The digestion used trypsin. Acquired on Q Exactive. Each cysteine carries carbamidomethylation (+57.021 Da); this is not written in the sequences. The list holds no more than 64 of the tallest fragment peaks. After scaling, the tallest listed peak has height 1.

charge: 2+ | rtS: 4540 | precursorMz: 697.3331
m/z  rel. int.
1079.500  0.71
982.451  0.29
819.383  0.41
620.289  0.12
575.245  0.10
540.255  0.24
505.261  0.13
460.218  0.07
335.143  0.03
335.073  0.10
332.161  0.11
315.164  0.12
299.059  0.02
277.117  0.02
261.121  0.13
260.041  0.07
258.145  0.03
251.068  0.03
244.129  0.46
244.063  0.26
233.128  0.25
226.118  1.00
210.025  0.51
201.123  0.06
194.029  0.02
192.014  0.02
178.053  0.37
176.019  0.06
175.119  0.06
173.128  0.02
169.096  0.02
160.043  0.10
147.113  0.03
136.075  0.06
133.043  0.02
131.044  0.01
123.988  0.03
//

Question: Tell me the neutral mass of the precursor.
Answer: With 1.00728 as the proton mass, (m/z − 1.00728) × 2 = 1392.652 Da.

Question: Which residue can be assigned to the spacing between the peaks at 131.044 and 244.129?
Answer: The interval measures 113.085 and matches leucine or isoleucine (L/I), residue mass 113.084.

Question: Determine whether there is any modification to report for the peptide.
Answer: Yes, specifically carbamylation on the N-terminus.

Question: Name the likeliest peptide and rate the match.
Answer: [Carbamyl]-SLAPYAQDTQEK
Confidence in the match: 0.90

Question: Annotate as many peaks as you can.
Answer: 147.113 [y1 +K]; 505.261 [y4 +TQE]; 620.289 [y5 +D]; 819.383 [y7 +AQ]; 982.451 [y8 +Y]; 1079.500 [y9 +P]; 540.255 [y9(2+)]; 131.044 [b1 +[Carbamyl]-S]; 244.129 [b2 +L]; 315.164 [b3 +A]; 258.145 [y2-18]; 226.118 [b2-18]; 169.096 [internal AP]; 233.128 [internal PY-28]; 261.121 [internal PY]; 332.161 [internal APY]; 460.218 [internal PYAQ]; 575.245 [internal PYAQD]; 136.075 [imm. Y]